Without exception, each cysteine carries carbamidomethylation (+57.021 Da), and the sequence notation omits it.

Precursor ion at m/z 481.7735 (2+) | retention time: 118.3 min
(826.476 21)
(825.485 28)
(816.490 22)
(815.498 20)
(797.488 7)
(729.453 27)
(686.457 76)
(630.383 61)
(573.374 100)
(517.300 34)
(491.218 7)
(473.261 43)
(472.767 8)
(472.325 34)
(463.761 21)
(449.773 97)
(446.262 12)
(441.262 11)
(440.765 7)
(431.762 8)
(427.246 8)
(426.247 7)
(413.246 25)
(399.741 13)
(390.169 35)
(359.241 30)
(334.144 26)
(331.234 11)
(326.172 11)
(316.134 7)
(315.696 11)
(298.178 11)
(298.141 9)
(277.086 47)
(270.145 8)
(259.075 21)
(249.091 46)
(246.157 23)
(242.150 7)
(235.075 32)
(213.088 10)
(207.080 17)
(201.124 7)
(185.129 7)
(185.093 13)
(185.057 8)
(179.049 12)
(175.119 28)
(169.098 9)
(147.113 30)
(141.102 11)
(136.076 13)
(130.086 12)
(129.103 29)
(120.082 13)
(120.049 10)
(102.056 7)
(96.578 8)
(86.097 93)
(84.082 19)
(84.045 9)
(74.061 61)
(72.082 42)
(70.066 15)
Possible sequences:
1. M(ox)ELTLIAR | 0.99
Modified residues: oxidation on M1 | Formula: C41H75N11O13S | Theoretical neutral mass: 961.5267 Da | Precursor mass error: +6.0 ppm | Bonds covered: 7 of 7 | Source protein: Vesicle-trafficking protein SEC22b (sec-22, Q94241) | Residues: 1-8
Peaks accounted for:
175.119: y1
246.157: y2
359.241: y3
472.325: y4
573.374: y5
686.457: y6
815.498: y7
277.086: b2
390.169: b3
491.218: b4
797.488: y7-H2O
399.741: y7-NH3^2
213.088: b2-CH4SO
259.075: b2-H2O
326.172: b3-CH4SO
120.049: a1
249.091: a2
449.773: precursor-CH4SO^2
472.767: precursor-H2O^2
473.261: precursor-NH3^2
185.129: internal-IA
74.061: immonium T
84.045: immonium E-H2O
86.097: immonium L/I
102.056: immonium E

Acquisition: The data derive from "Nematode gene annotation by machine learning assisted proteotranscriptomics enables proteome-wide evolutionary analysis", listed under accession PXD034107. The sample is from Caenorhabditis elegans. 75 µg protein per species run on 4-12% Bis-Tris gel, eight slices, in-gel trypsin digestion, C18 StageTip desalting; nanoLC C18 reversed phase, DDA HCD on Q Exactive Plus or Exploris 480, positive mode. Protein cleavage by trypsin. Peptide fragmentation: HCD.